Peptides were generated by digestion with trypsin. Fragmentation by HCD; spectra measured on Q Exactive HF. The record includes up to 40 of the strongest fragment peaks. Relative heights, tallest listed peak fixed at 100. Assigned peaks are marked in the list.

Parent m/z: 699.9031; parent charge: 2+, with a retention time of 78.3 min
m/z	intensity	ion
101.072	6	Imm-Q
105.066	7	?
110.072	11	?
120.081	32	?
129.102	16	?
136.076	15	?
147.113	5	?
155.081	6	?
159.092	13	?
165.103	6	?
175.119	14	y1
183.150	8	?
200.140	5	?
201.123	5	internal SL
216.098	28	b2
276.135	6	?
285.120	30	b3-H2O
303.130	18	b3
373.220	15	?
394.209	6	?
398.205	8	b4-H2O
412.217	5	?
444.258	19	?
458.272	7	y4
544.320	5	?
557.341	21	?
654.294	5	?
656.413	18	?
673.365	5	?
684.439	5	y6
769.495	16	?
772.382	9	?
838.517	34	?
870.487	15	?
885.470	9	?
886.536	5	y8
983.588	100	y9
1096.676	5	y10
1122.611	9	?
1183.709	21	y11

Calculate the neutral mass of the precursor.
From (m/z − 1.00728) × 2 we get 1397.792 Da.

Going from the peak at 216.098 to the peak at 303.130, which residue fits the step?
The spacing of 87.032 matches serine (S), whose residue mass is 87.032.

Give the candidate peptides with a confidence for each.
SQSLPTTLLSPVR
Match probability: 0.99
Other candidates: none